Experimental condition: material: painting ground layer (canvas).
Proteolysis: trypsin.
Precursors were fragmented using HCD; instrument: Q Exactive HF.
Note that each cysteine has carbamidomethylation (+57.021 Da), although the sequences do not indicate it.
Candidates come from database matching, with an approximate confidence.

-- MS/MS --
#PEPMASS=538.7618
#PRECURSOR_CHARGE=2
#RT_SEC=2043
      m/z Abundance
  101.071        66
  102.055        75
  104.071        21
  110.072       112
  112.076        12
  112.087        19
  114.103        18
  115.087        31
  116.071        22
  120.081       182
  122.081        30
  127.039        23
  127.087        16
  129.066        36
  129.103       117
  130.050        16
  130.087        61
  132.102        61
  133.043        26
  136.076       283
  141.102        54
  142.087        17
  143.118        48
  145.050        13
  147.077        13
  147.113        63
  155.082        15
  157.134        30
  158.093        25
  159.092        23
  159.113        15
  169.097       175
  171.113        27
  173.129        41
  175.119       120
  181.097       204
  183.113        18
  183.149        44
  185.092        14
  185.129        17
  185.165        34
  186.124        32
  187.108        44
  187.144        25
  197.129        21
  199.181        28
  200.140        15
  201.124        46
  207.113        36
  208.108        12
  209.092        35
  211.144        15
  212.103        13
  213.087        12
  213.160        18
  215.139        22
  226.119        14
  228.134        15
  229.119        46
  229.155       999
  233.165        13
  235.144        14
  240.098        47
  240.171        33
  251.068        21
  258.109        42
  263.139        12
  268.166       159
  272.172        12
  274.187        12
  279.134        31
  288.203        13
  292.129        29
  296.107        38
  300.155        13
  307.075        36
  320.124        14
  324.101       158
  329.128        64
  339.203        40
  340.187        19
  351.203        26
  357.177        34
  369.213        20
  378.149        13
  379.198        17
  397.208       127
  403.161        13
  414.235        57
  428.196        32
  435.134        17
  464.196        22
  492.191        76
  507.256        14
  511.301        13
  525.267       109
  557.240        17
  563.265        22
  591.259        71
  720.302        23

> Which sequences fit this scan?
1. YCPAVEQPL (firm)

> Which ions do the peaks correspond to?
132.102 -> y1, 229.155 -> y2, 324.101 -> b2, 492.191 -> b4, 591.259 -> b5, 720.302 -> b6, 211.144 -> y2-H2O, 339.203 -> y3-H2O, 340.187 -> y3-NH3, 296.107 -> a2, 464.196 -> a4, 563.265 -> a5, 268.166 -> internal PAV, 300.155 -> internal AVE, 329.128 -> internal CPA, 357.177 -> internal VEQ, 397.208 -> internal PAVE, 428.196 -> internal CPAV, 525.267 -> internal PAVEQ, 101.071 -> imm. Q, 102.055 -> imm. E, 133.043 -> imm. C(cam), 136.076 -> imm. Y

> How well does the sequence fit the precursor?
Calculated m/z 538.7577 implies an error of +7.6 ppm.